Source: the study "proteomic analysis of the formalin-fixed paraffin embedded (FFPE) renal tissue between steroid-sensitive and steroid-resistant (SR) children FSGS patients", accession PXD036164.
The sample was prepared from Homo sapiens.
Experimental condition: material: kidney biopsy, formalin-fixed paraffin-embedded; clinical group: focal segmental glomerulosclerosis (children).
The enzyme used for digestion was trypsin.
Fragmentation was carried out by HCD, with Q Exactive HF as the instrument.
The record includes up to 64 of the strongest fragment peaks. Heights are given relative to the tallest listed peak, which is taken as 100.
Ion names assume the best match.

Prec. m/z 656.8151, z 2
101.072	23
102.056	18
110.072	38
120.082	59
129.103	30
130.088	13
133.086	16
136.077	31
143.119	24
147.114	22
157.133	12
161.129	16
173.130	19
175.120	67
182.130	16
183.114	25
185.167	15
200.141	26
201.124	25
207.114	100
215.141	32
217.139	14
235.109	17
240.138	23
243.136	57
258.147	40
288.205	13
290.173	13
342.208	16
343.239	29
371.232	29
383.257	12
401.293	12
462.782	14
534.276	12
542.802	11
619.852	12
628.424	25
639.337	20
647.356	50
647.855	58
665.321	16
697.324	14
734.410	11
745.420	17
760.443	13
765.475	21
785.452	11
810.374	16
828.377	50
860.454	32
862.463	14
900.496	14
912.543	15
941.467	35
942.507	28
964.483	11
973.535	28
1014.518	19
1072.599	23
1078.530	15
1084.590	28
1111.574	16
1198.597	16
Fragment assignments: 147.114 y1 +K, 290.173 y2 +E(+14.02), 734.410 y6, 964.483 y8 +DD, 1078.530 y9 +N, 235.109 b2 +SF, 129.103 y1-H2O, 130.088 y1-NH3, 1014.518 y9-CH4SO, 207.114 a2, 120.082 F immonium
What it could be:
1. SFNDDAM(+15.99)LIE(+14.02)K 55%
2. none of these 45%
Precursor neutral mass: 1311.616 Da